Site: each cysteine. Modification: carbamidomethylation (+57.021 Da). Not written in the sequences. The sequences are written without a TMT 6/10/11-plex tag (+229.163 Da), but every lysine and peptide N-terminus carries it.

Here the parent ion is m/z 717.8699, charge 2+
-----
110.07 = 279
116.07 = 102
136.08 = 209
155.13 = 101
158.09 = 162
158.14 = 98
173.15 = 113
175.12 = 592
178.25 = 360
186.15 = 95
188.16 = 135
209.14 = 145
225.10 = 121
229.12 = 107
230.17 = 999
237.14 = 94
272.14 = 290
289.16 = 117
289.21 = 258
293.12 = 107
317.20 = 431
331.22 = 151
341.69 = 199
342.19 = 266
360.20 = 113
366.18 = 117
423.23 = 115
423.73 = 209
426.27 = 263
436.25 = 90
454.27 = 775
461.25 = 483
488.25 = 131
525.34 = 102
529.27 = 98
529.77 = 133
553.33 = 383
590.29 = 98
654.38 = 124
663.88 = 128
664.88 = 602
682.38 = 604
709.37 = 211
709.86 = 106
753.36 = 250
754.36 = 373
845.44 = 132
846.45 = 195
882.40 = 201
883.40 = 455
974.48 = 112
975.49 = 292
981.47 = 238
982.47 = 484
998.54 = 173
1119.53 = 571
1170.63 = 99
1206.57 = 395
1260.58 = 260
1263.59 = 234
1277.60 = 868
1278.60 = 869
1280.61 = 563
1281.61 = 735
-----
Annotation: 175.12 y1+; 289.16 y2+; 360.20 y3+; 461.25 y4+; 590.29 y5+; 753.36 y6+; 882.40 y7+; 981.47 y8+; 317.20 b1+; 454.27 b2+; 553.33 b3+; 682.38 b4+; 845.44 b5+; 423.23 b5++; 974.48 b6+; 158.09 y1-NH3+; 272.14 y2-NH3+; 342.19 y3-H2O+; 436.25 b2-H2O+; 529.27 b7-H2O++; 289.21 a1+; 426.27 a2+; 525.34 a3+; 654.38 a4+; 366.18 internal HVE; 110.07 immonium H; 136.08 immonium Y; 230.17 cleaved tag
Proposed peptides:
  SHVEYETANR (0.99)
Mods: only the fixed ones
Chemical formula: C58[13C]4H96N17[15N]O21
Precursor mass error: +10.5 ppm
Bond coverage: 9 of 9
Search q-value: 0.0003
Protein match: Elongation factor Tu (tuf, B8G1W4)
Residues: 66-75
Peptide ends: one end was not made by the enzyme
Order taken from the database: none

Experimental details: Sampled organism(s): Desulfitobacterium hafniense DCB-2. Recorded for this sample: strain: DCB-2; material: cells; extract: OFF-Gel peptide fraction; fraction: 05. The peptides come from proteins digested with trypsin. Tandem mass spectra were obtained on Orbitrap Fusion Lumos by means of HCD fragmentation.